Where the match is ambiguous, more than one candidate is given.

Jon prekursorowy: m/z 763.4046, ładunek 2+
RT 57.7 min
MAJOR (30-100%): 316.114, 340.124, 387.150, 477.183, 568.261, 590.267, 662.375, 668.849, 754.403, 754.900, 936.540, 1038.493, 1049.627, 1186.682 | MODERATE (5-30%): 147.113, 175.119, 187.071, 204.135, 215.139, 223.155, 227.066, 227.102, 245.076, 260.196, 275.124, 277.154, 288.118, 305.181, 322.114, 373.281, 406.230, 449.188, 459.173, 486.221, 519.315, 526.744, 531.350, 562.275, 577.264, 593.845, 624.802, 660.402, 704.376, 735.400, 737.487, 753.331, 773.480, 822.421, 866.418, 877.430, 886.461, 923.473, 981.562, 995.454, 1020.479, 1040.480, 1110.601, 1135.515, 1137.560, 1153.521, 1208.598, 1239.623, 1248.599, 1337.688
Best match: SDHHIYLEGTLLK, very high
Modified residues: none
Molecular formula: C69H108N18O21
Calculated mass: 1524.7936 Da
Precursor error: +0.7 ppm
Bonds covered: 11 of 12
From protein: Fructose-bisphosphate aldolase A (ALDOA, P04075)
Observed mass: 1524.795 Da
Stretches of unproven order: S1-D2
Fragment annotation: y1 at 147.113, int(EG) at 187.071, int(TL) at 215.139, y2 at 260.196, int(HH) at 275.124, int(IY) at 277.154, int(EGT) at 288.118, b3-H2O at 322.114, b3 at 340.124, y3 at 373.281, a4 at 449.188, b4-H2O at 459.173, b4 at 477.183, b9 2+ at 526.744, y5 at 531.350, a5 at 562.275, b10-H2O 2+ at 568.261, b10 2+ at 577.264, b5 at 590.267, y10 2+ at 593.845, b11-H2O 2+ at 624.802, y11 2+ at 662.375, b6 at 753.331, precursor-H2O 2+ at 754.403, precursor-H2O 2+ isotope at 754.900, y7 at 773.480, b7 at 866.418, y8 at 936.540, b8 at 995.454, y9 at 1049.627, b10-H2O at 1135.515, b10 at 1153.521, y10 at 1186.682, b11-H2O at 1248.599

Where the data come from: The origin of the sample is Homo sapiens. The technique used to fragment the peptides was HCD.